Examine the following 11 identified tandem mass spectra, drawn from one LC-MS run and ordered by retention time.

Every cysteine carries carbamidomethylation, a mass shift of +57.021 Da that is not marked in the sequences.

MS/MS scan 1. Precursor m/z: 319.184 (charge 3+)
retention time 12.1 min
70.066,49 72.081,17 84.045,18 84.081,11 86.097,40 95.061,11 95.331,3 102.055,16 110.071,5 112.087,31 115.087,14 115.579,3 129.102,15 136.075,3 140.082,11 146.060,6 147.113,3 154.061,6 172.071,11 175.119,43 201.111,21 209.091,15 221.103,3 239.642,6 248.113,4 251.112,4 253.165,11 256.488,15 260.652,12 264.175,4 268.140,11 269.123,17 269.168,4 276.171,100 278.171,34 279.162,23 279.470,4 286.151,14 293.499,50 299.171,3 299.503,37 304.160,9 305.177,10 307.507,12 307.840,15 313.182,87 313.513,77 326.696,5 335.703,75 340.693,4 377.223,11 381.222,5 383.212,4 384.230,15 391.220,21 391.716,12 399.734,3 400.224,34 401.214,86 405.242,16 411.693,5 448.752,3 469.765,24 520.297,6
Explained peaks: P immonium 70.066; E-H2O immonium 84.045; L/I immonium 86.097; a1 102.055; R-NH3 immonium 112.087; y1 175.119; y3(2+) 201.111; b2-H2O 268.140; b2-NH3 269.123; b4-H2O(2+) 269.168; y6(3+) 276.171; b4(2+) 278.171; y4(2+) 279.162; b2 286.151; y2 304.160; precursor-H2O(3+) 313.182; precursor-NH3(3+) 313.513; b5(2+) 326.696; y5(2+) 335.703; b3-H2O 381.222; b6(2+) 391.220; y3 401.214; y6-NH3(2+) 405.242
Top candidate: ERLRPER
P(correct): 0.98

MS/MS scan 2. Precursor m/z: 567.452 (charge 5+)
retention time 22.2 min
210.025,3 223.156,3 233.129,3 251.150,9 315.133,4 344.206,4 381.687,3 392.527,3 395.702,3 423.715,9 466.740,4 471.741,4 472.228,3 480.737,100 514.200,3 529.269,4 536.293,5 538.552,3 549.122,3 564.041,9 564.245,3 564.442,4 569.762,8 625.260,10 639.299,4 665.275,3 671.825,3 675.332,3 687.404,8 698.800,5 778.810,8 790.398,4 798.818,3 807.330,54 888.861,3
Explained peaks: a2 223.156; b2 251.150; b8(2+) 423.715; b9-NH3(2+) 472.228; b9(2+) 480.737; b10(2+) 529.269; y13(3+) 538.552; precursor-NH3(5+) 564.041; precursor-NH3(5+) M+1 564.245; precursor-NH3(5+) M+2 564.442; y9(2+) 569.762; y15(3+) 625.260; b12(2+) 639.299; y5 665.275; y11(2+) 698.800; y12(2+) 778.810; y13-NH3(2+) 798.818; y13(2+) 807.330; y14(2+) 888.861
Top candidate: HIISHSGNNPYGCEECGKKPCTCK
P(correct): 0.90

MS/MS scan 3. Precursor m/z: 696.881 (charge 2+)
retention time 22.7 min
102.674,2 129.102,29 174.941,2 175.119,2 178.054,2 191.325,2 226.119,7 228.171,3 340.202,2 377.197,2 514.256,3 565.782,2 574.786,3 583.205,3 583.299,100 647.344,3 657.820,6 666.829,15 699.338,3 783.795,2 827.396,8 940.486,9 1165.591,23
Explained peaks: y1 175.119; internal PQ 226.119; b2 228.171; y3 377.197; y4 514.256; y10-NH3(2+) 574.786; y10(2+) 583.299; y11(2+) 647.344; y6 699.338; y7 827.396; y8 940.486; y10 1165.591
Top candidate: VKPQLQNAHAMR
P(correct): 0.99

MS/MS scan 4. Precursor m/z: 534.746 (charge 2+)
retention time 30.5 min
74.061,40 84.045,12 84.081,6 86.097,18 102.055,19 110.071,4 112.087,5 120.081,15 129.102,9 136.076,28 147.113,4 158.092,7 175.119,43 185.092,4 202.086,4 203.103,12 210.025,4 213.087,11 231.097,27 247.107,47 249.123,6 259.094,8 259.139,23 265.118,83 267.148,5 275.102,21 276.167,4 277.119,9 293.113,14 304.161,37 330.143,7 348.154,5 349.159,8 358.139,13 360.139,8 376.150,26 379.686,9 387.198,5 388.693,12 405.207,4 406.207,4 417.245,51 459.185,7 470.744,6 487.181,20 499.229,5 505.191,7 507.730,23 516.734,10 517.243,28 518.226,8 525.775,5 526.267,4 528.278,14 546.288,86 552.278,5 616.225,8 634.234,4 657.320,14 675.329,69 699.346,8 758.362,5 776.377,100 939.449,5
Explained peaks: T immonium 74.061; E-H2O immonium 84.045; L/I immonium 86.097; a1 102.055; R-NH3 immonium 112.087; Y immonium 136.076; y1-NH3 158.092; y1 175.119; internal TE-CO 203.103; internal TE-H2O 213.087; internal TE 231.097; internal EE 259.094; a2 265.118; b2-H2O 275.102; b2 293.113; y2 304.161; internal TEE 360.139; b3-H2O 376.150; y6-H2O(2+) 379.686; y6(2+) 388.693; y3 417.245; b4-H2O 505.191; y4-H2O 528.278; y4 546.288; b5-H2O 634.234; y5-H2O 657.320; y5 675.329; y6-H2O 758.362; y6 776.377; y7 939.449
Top candidate: EYTEEIER
P(correct): 0.99

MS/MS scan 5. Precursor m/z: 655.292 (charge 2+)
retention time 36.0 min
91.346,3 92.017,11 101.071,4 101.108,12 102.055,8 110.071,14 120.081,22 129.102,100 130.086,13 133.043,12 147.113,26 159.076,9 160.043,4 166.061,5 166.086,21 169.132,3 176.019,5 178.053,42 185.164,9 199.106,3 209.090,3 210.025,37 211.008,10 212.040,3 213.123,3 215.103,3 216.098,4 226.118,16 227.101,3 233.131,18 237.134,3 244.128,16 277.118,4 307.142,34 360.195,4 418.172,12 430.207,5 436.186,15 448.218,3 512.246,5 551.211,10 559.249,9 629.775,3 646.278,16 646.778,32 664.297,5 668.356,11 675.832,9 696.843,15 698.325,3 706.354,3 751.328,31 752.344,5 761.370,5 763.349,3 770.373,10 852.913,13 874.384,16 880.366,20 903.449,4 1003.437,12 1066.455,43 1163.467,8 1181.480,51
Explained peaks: a1 101.108; E immonium 102.055; y1-H2O 129.102; y1-NH3 130.086; C(cam) immonium 133.043; y1 147.113; b2-H2O 226.118; b2-NH3 227.101; b2 244.128; y2 307.142; y3-H2O 418.172; b3 430.207; y3 436.186; y4 551.211; b4 559.249; b5 646.278; precursor-NH3(2+) 646.778; y5 664.297; y6 751.328; b7 874.384; y7 880.366; b8 1003.437; y8 1066.455; b9 1163.467; y9 1181.480
Top candidate: KDWESLDECK
P(correct): 0.99

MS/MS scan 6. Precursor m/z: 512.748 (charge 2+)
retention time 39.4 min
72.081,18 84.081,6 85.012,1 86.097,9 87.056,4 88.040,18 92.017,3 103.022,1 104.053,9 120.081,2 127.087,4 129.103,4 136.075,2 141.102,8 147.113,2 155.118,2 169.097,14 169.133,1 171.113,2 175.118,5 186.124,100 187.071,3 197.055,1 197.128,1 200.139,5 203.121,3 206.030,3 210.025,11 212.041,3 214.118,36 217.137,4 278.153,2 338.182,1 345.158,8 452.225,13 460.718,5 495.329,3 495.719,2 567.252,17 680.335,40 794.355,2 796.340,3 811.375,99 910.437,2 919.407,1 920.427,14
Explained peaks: V immonium 72.081; L/I immonium 86.097; a1 87.056; D immonium 88.040; M immonium 104.053; Y immonium 136.075; y1 175.118; a2 186.124; b2 214.118; y2 338.182; b3 345.158; y3 452.225; y4 567.252; y5 680.335; y6-NH3 794.355; y6 811.375; y7 910.437
Top candidate: NVMLDNYR
P(correct): 0.99

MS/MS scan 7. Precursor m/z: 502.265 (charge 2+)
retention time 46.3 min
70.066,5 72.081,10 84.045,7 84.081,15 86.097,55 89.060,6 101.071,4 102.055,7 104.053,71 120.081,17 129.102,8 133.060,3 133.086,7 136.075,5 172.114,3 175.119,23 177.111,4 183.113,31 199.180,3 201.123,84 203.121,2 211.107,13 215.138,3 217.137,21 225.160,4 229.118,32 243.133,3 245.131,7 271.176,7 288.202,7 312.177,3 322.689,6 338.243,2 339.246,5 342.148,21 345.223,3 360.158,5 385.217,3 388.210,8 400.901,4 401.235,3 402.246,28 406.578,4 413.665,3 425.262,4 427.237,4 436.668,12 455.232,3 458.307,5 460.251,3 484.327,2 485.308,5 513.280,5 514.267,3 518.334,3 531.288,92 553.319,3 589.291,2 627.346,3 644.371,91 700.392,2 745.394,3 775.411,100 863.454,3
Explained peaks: V immonium 72.081; E-H2O immonium 84.045; L/I immonium 86.097; a1 102.055; M immonium 104.053; y1 175.119; a2 201.123; b2-H2O 211.107; internal LE-CO 215.138; internal ML-CO 217.137; b2 229.118; internal LE 243.133; internal ML 245.131; y2-NH3 271.176; y2 288.202; y5(2+) 322.689; b3-H2O 342.148; b3 360.158; y3-NH3 385.217; y6(2+) 388.210; y3 402.246; b4-H2O 455.232; y4-H2O 513.280; y4-NH3 514.267; y4 531.288; y5-NH3 627.346; y5 644.371; y6 775.411
Top candidate: EVMLENLR
P(correct): 0.99

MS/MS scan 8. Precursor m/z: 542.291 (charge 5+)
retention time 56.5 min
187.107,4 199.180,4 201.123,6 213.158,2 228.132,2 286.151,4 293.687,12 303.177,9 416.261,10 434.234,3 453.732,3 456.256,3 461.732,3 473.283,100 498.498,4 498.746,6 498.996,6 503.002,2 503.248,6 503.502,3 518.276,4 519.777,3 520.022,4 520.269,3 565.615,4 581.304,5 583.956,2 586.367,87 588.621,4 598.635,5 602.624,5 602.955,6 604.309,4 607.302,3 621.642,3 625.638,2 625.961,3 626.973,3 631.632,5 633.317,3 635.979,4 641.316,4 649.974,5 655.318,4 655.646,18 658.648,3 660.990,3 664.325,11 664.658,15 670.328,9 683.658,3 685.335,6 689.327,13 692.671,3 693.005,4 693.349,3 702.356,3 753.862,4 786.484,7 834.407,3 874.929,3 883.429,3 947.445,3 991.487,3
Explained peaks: y2-NH3 286.151; y5(2+) 293.687; y2 303.177; y3 416.261; y4-NH3 456.256; y4 473.283; y5 586.367; b16(3+) 670.328
Top candidate: HWASSPLHIM(ox)DFQKWKLIGLQR
P(correct): 0.90

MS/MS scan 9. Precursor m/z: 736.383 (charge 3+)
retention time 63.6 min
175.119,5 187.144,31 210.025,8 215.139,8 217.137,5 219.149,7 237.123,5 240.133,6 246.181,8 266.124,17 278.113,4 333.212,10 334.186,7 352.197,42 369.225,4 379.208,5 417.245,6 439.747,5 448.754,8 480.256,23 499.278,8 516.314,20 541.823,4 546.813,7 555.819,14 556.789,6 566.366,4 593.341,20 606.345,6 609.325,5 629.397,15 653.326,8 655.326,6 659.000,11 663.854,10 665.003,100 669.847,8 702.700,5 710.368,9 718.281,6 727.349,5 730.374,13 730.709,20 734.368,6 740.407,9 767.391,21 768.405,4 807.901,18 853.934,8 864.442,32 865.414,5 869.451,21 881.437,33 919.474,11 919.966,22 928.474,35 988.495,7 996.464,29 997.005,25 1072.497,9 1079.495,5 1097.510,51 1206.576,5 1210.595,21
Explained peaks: a2 187.144; b2 215.139; y2 246.181; internal HQ 266.124; y3 333.212; b3-H2O 334.186; b3 352.197; internal LHQ 379.208; b4 480.256; b8(2+) 499.278; b9-H2O(2+) 546.813; b9(2+) 555.819; b5 593.341; b10(2+) 606.345; y5 609.325; b11(2+) 663.854; y17(3+) 665.003; y12(2+) 669.847; y18(3+) 702.700; y6 710.368; precursor-H2O(3+) 730.374; precursor-NH3(3+) 730.709; y13(2+) 734.368; b6 740.407; y7 767.391; y14(2+) 807.901; b15(2+) 864.442; b7 869.451; y8 881.437; y16-H2O(2+) 919.474; y16-NH3(2+) 919.966; y16(2+) 928.474; y17-NH3(2+) 988.495; y9 996.464; y17(2+) 997.005; y10-H2O 1079.495; y10 1097.510; y11 1210.595
Top candidate: TLHQIFEKLTDNGTEFSVK
P(correct): 0.99

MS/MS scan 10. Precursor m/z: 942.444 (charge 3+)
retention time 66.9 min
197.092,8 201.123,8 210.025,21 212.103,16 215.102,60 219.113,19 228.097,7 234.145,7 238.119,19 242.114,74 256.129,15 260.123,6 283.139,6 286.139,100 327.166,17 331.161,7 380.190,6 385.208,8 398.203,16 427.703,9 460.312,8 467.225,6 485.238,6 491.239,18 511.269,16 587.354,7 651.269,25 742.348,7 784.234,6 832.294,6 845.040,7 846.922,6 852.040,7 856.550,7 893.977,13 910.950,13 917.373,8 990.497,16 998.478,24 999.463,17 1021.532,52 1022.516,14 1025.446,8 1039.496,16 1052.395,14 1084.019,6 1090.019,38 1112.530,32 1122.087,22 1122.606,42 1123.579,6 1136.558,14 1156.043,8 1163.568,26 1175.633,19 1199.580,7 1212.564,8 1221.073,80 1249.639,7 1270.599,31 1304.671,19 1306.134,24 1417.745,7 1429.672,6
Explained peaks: b2-H2O 197.092; b2 215.102; b3 286.139; b4 385.208; internal QQLD 485.238; y8(2+) 511.269; y14(2+) 910.950; y8 1021.532; y16(2+) 1039.496; y17(2+) 1090.019; y9 1136.558; y19-NH3(2+) 1212.564; y19(2+) 1221.073; y10 1249.639; y20(2+) 1270.599
Top candidate: DVAVDFTQEEWQQLDPDEKITYR
P(correct): 0.90

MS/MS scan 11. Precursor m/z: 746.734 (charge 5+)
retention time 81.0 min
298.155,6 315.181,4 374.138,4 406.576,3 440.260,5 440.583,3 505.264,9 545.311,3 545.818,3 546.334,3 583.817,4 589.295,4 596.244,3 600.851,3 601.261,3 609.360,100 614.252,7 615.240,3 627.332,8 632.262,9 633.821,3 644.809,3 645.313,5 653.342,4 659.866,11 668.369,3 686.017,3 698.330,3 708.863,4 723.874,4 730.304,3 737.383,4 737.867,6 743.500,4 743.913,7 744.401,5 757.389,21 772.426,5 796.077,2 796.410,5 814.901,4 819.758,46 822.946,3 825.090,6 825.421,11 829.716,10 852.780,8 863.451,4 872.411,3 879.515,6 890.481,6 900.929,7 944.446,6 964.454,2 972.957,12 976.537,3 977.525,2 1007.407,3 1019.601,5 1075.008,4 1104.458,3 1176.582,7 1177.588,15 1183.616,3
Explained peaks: internal PM(ox)E 374.138; y8(2+) 440.260; y14(3+) 505.264; y5 546.334; y11(2+) 583.817; internal PM(ox)EVQ 601.261; b7-H2O 614.252; b7-NH3 615.240; y12(2+) 627.332; b7 632.262; y13(2+) 708.863; internal PM(ox)EVQE 730.304; y14(2+) 757.389; y15(2+) 814.901; y16(2+) 872.411; y8 879.515; y17(2+) 900.929; y18(2+) 944.446; y19(2+) 972.957; y21(2+) 1075.008; b11 1104.458
Top candidate: QGSGSSQPM(ox)EVQEGYGFGSGDDPYSSAEPHVSGVKR
P(correct): 0.90

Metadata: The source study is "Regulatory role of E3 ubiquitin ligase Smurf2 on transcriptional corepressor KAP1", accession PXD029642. Species of origin: Homo sapiens. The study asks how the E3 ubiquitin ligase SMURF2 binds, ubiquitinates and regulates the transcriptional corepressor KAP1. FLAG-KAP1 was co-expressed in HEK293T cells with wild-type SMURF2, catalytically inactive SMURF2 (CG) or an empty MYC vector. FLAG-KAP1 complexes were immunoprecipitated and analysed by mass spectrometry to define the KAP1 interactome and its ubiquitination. Recorded for this sample: strain: HEK293T; material: cells; genotype: FLAG-KAP1 overexpression. The enzyme used for digestion was trypsin. Instrument: Q Exactive (fragmentation by HCD).